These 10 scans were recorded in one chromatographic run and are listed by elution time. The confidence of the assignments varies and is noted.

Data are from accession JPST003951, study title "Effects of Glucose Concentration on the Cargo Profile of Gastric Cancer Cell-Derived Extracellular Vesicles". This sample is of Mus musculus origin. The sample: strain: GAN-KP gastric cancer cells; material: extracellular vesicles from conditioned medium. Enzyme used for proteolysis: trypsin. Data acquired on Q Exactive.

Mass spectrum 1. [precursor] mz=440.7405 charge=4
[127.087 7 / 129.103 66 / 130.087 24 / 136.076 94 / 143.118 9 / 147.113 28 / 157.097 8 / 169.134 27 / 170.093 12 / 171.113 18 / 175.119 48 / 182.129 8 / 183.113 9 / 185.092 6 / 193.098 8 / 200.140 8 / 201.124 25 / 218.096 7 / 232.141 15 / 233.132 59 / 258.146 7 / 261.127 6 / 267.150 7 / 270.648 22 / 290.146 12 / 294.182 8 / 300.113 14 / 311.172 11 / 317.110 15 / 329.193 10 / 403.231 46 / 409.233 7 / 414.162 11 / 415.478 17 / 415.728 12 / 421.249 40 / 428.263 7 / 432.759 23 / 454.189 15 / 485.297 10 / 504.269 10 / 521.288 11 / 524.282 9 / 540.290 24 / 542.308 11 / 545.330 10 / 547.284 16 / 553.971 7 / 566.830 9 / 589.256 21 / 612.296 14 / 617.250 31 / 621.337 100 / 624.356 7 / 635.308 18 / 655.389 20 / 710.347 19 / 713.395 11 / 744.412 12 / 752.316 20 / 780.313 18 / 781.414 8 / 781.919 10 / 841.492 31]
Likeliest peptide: TPSNDLYKPLRAEGAK (0.90)
Matched intensity: 35%
Peaks accounted for: 129.103 (y1-H2O); 130.087 (y1-NH3); 136.076 (imm(Y)); 147.113 (y1); 171.113 (a2); 200.140 (y2-H2O); 201.124 (y2-NH3); 258.146 (a3); 317.110 (int(SND)); 414.162 (int(PSND)); 415.478 (y15⁴⁺); 415.728 (y15⁴⁺+i); 421.249 (y8²⁺); 485.297 (y9²⁺); 521.288 (y14³⁺); 566.830 (y10²⁺); 841.492 (y8)

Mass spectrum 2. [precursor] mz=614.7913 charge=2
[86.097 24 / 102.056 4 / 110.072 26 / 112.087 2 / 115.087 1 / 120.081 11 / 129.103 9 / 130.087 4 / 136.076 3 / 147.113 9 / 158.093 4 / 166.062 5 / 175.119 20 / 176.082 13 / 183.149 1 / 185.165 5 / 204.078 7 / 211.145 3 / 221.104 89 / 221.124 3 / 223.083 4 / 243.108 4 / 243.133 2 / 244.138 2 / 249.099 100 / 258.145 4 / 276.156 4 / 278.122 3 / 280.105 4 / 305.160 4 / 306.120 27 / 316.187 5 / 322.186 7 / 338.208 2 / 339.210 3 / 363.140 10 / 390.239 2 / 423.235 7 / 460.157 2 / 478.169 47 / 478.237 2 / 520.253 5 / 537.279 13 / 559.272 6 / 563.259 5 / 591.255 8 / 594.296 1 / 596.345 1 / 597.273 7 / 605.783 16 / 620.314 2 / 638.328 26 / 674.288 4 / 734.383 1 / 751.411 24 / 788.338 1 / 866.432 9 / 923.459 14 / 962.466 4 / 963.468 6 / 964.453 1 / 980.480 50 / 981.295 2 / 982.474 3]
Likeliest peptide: [Gln->pyro-Glu]-QHGGDLTNTFR (0.99)
Matched intensity: 82%
Peaks accounted for: 86.097 (imm(L/I)); 110.072 (imm(H)); 112.087 (imm(R-NH3)); 120.081 (imm(F)); 158.093 (y1-NH3); 175.119 (y1); 221.104 (a2); 249.099 (b2); 278.122 (a3); 305.160 (y2-NH3); 306.120 (b3); 322.186 (y2); 363.140 (b4); 423.235 (y3); 460.157 (b5-H2O); 478.169 (b5); 520.253 (y4-NH3); 537.279 (y4); 559.272 (y10²⁺); 563.259 (a6); 591.255 (b6); 605.783 (prec-H2O²⁺); 620.314 (y5-H2O); 638.328 (y5); 674.288 (b7-H2O); 734.383 (y6-NH3); 751.411 (y6); 788.338 (b8-H2O); 866.432 (y7); 923.459 (y8); 962.466 (y9-H2O); 980.480 (y9)

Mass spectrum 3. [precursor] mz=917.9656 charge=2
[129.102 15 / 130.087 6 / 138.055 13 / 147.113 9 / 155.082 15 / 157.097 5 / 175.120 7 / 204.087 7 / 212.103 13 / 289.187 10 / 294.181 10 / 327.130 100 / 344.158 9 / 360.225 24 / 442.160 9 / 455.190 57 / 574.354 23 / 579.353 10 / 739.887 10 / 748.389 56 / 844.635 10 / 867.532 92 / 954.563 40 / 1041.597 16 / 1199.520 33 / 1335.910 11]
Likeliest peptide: [Gln->pyro-Glu]-QLDPGGDQSSPPVTLAAAK (0.90)
Matched intensity: 81%
Peaks accounted for: 129.102 (y1-H2O); 130.087 (y1-NH3); 147.113 (y1); 155.082 (int(PG)); 212.103 (int(PGG)); 289.187 (y3); 294.181 (int(PPV)); 327.130 (int(DPGG)); 360.225 (y4); 455.190 (int(PGGDQ)); 574.354 (y6); 579.353 (int(PPVTLA)); 748.389 (y16²⁺); 867.532 (y9); 954.563 (y10); 1041.597 (y11)

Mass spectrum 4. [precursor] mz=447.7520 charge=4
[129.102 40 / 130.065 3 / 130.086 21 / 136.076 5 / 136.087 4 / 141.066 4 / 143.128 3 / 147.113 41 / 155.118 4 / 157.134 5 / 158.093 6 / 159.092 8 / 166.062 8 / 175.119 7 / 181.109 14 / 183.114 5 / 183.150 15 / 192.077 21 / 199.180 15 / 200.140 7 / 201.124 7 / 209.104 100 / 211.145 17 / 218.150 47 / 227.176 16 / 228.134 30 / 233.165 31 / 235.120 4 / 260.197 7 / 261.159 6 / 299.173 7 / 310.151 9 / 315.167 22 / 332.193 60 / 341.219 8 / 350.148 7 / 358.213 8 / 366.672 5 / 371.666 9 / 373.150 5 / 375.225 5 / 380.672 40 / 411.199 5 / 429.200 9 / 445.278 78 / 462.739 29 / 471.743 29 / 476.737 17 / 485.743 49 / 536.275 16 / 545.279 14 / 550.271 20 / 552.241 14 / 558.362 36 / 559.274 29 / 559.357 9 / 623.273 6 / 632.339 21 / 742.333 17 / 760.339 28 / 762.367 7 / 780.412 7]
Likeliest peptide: AHTTPDHPLFLLLNAK (0.99)
Matched intensity: 78%
Peaks accounted for: 129.102 (y1-H2O); 130.086 (y1-NH3); 147.113 (y1); 181.109 (a2); 183.150 (int(PL-CO)); 199.180 (int(LL-CO)); 200.140 (y2-H2O); 201.124 (y2-NH3); 209.104 (b2); 211.145 (int(PL)); 218.150 (y2); 227.176 (int(LL)); 228.134 (int(LN)); 233.165 (int(LF-CO)); 235.120 (int(HP)); 261.159 (int(LF)); 299.173 (int(LNA)); 310.151 (b3); 315.167 (y3-NH3); 332.193 (y3); 341.219 (int(LLN)); 350.148 (int(PDH)); 358.213 (int(PLF)); 371.666 (b7-H2O²⁺); 380.672 (b7²⁺); 411.199 (b4); 429.200 (b8²⁺); 445.278 (y4); 476.737 (b9-H2O²⁺); 485.743 (b9²⁺); 550.271 (b10-H2O²⁺); 558.362 (y5); 559.274 (b10²⁺); 623.273 (b6); 742.333 (b7-H2O); 760.339 (b7)

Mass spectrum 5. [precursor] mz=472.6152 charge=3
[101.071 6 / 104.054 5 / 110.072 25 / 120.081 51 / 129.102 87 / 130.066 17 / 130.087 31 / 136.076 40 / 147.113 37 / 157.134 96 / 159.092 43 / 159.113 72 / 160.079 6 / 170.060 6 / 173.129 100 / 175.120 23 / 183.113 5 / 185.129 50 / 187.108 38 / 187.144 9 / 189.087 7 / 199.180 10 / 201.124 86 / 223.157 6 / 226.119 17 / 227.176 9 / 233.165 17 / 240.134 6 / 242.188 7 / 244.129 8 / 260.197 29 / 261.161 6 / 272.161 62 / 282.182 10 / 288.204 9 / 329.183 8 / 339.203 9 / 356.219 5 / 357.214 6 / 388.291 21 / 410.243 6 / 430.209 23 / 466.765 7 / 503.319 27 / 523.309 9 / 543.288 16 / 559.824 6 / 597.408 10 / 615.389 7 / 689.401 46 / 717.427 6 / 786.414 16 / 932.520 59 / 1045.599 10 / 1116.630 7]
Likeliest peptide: VSLALGSVWDKIK (0.99)
Matched intensity: 50%
Peaks accounted for: 129.102 (y1-H2O); 130.087 (y1-NH3); 147.113 (y1); 159.092 (imm(W)); 159.113 (a2); 187.108 (b2); 226.119 (int(GSV-H2O)); 242.188 (y2-H2O); 244.129 (int(GSV)); 260.197 (y2); 272.161 (int(SLA)); 282.182 (b3-H2O); 329.183 (int(ALGS)); 357.214 (int(DKI)); 388.291 (y3); 430.209 (int(WDK)); 466.765 (y8²⁺); 503.319 (y4); 523.309 (y9²⁺); 689.401 (y5); 932.520 (y8); 1045.599 (y9); 1116.630 (y10)

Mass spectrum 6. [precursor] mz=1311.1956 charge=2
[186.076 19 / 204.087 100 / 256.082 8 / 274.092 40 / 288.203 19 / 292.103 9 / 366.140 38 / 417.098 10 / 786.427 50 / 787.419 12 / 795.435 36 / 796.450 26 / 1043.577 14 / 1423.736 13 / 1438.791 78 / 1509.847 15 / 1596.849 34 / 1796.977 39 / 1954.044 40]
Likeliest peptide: GPSADGALGVSISAPGGAIASVPNWTLR (0.90)
Matched intensity: 41%
Peaks accounted for: 288.203 (y2); 786.427 (y6); 1043.577 (y9); 1438.791 (y14); 1509.847 (y15); 1596.849 (y16); 1796.977 (y18)

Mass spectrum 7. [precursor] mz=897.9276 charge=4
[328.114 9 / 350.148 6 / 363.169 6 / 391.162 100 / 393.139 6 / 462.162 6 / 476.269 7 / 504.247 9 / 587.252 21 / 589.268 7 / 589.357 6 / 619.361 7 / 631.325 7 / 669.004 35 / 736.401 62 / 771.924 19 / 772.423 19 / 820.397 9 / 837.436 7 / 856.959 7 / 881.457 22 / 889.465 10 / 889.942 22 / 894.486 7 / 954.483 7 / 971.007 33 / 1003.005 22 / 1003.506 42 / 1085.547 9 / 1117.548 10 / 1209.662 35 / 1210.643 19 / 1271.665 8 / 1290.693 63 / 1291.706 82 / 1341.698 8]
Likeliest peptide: NDYSYWLSTPEPMPM[Oxidation]SMAPISGDNIRPFISR (0.65); NDYSYWLSTPEPMPMSM[Oxidation]APISGDNIRPFISR (0.25)
Peaks accounted for under the best match: 393.139 (b3); 462.162 (b4-H2O); 619.361 (y5); 631.325 (y11²⁺); 669.004 (y18³⁺); 736.401 (y13²⁺); 771.924 (y14²⁺); 772.423 (y14²⁺+i); 820.397 (y22³⁺); 837.436 (y15²⁺); 954.483 (y17²⁺); 971.007 (y18-CH4SO²⁺); 1003.005 (y18²⁺); 1003.506 (y18²⁺+i)

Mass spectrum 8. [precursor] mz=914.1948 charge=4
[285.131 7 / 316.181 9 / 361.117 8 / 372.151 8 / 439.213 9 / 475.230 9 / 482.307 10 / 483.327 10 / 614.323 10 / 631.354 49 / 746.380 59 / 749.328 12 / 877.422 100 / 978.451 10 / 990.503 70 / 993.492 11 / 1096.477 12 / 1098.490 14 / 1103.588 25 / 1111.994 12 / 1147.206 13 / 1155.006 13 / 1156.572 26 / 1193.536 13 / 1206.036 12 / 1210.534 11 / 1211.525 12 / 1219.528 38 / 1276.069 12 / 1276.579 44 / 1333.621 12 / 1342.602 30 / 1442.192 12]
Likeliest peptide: SQSSVFHGFFSMPETHC[Carbamidomethyl]QTLELLLMDNVRDK (0.90)
Matched intensity: 70%
Peaks accounted for: 316.181 (y5²⁺); 361.117 (int(MDN)); 372.151 (b4-H2O); 439.213 (y7²⁺); 614.323 (y5-NH3); 631.354 (y5); 746.380 (y6); 877.422 (y7); 990.503 (y8); 1103.588 (y9); 1155.006 (b20²⁺); 1156.572 (y19²⁺); 1193.536 (b11-H2O); 1210.534 (b21-H2O²⁺); 1219.528 (b21²⁺); 1276.069 (b22²⁺); 1342.602 (b12)

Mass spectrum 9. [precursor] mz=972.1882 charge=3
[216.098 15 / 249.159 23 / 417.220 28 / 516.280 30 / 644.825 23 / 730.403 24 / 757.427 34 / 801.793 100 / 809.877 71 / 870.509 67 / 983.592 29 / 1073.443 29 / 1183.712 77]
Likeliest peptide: HIQHTLVDSQSQEDISLLLQLVQNR (0.90)
Matched intensity: 68%
Peaks accounted for: 216.098 (int(SQ)); 417.220 (y3); 516.280 (y4); 730.403 (b6); 757.427 (y6); 809.877 (b14²⁺); 870.509 (y7); 983.592 (y8); 1183.712 (y10)

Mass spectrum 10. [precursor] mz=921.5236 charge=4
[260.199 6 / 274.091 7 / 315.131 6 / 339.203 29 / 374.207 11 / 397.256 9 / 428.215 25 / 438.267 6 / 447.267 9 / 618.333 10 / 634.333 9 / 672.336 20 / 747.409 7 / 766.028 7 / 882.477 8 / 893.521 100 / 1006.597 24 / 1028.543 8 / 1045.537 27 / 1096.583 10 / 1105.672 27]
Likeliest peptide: LAQDPFPLYPGELLEKDITPLQVVLPNTALHLK (0.90)
Matched intensity: 88%
Peaks accounted for: 260.199 (y2); 315.131 (int(AQD)); 339.203 (int(PLQ)); 374.207 (int(PLY)); 397.256 (y3); 428.215 (b4); 447.267 (y8²⁺); 618.333 (int(PFPLY)); 634.333 (int(PNTALH)); 672.336 (b6); 882.477 (b8); 893.521 (y8); 1006.597 (y9); 1045.537 (b9); 1105.672 (y10)